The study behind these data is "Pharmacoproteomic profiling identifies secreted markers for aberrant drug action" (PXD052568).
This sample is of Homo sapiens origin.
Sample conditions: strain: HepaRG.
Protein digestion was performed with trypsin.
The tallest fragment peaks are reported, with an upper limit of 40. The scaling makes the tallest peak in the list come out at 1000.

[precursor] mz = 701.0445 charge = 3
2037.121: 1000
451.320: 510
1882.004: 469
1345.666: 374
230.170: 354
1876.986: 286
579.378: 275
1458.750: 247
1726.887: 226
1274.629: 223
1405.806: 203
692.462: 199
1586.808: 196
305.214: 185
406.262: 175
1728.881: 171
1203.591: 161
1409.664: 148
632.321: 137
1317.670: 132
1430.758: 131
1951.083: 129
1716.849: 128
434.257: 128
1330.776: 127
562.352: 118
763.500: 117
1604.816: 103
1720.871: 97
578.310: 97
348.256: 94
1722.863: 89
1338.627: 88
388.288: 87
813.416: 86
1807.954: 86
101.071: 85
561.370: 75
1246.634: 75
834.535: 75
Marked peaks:
  451.32 y1
  579.38 y2
  692.46 y3
  763.50 y4
  834.54 y5
  1405.81 y10
  434.26 b1
  1338.63 b9
  1409.66 b10
  561.37 y2-H2O
  562.35 y2-NH3
  632.32 b3-CH4SO
  1203.59 b8-CH4SO
  1274.63 b9-CH4SO
  1345.67 b10-CH4SO
  1458.75 b11-CH4SO
  1586.81 b12-CH4SO
  406.26 a1
  101.07 Imm-Q
  305.21 cleaved tag
Peptide matches:
- (tmtpro)-EM(ox)DREASQAALQK(tmtpro): 0.99
Elemental formula: C75[13C]14H151N21[15N]4O30S
Mass error: -0.7 ppm
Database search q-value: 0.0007
Source protein: Cocaine esterase (CES2, O00748)
Location: 362-374